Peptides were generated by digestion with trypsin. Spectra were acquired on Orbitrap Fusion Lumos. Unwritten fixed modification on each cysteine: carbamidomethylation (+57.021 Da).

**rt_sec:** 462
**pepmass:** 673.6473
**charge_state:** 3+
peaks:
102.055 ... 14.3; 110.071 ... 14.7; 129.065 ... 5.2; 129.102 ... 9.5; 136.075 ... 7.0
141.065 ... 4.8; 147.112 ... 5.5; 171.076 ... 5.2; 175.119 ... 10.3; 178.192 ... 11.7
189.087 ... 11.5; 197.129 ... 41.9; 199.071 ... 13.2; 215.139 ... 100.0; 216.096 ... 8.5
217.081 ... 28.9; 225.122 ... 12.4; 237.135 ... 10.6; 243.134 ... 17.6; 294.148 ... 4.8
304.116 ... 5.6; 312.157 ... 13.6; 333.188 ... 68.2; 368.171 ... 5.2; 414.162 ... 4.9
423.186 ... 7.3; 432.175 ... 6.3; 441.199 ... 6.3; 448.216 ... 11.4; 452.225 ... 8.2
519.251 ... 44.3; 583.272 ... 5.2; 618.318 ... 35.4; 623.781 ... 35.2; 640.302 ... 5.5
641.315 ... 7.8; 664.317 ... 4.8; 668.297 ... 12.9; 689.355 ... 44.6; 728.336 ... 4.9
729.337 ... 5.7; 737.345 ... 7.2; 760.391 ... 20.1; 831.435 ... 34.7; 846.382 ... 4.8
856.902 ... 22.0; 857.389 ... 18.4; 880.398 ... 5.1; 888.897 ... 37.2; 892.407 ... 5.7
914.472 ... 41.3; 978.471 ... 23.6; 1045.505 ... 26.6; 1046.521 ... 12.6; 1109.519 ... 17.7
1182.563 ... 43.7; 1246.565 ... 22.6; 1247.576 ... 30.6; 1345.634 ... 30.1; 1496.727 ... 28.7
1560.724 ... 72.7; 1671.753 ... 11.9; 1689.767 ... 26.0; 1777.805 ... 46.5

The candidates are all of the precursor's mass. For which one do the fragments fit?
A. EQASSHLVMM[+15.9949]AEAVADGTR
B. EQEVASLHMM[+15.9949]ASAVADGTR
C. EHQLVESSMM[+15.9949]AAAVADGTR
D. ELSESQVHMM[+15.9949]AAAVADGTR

D
In terms of matched b and y ions, the counts are 6 for A, 6 for B, 10 for C and 18 for D.

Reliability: 0.95
Marked peaks: a1 at 102.055 | Imm-H at 110.071 | y1 at 175.119 | SE-CO internal at 189.087 | SE-H2O internal at 199.071 | a2 at 215.139 | y4-NH3 2+ at 216.096 | SE internal at 217.081 | b2-H2O at 225.122 | VH internal at 237.135 | b2 at 243.134 | SES internal at 304.116 | b3-H2O at 312.157 | y3 at 333.188 | SESQ internal at 432.175 | b4-H2O at 441.199 | y4 at 448.216 | SQVH internal at 452.225 | y5 at 519.251 | y6 at 618.318 | y12 2+ at 623.781 | y13-H2O 2+ at 664.317 | y7 at 689.355 | y14-H2O 2+ at 728.336 | y14 2+ at 737.345 | y8 at 760.391 | y9 at 831.435 | y17-CH4SO 2+ at 856.902 | y17-NH3 2+ at 880.398 | y17 2+ at 888.897 | b8-H2O at 892.407 | y10-CH4SO at 914.472 | y10 at 978.471 | y11-CH4SO at 1045.505 | y11 at 1109.519 | y12-CH4SO at 1182.563 | y12 at 1246.565 | y12 isotope at 1247.576 | y13 at 1345.634 | y15-CH4SO at 1496.727 | y15 at 1560.724 | y16-H2O at 1671.753 | y16 at 1689.767